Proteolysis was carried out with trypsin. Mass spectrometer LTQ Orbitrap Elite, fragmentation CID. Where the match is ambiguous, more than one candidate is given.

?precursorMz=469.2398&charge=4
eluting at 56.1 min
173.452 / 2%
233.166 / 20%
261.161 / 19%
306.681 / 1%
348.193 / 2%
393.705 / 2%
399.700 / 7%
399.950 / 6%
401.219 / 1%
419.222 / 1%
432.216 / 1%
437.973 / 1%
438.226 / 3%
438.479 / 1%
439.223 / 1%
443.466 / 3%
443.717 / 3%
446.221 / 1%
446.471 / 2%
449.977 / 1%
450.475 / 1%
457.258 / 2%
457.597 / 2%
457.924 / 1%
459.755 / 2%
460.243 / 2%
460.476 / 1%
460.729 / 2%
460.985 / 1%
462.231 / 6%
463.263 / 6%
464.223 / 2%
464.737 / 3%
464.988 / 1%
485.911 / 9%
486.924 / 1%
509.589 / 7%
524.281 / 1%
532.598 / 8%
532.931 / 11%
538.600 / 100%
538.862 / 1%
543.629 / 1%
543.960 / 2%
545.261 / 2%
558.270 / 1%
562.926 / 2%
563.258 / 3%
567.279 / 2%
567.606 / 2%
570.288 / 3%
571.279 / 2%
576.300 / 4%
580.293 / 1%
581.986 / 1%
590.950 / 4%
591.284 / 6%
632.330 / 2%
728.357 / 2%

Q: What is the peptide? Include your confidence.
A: FLSAASRPLC(+57.02)TGGHASNK
Certainty: probable
Next best: -

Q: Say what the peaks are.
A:
ion	m/z
b16+++	538.600
a2	233.166
b2	261.161
b14+++	485.911
b15+++	509.589
b9-H2O++	463.263
y13+++	462.231
y17+++	576.300
parent-H2O++++	464.737
b14++	728.357
b3	348.193
y11++	571.279
b4-H2O	401.219
parent-NH3++++	464.988

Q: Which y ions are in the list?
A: y11, y13 and y17.

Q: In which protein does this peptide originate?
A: Ryanodine receptor 2 (Ryr2, E9Q401), residues 2981 to 2998.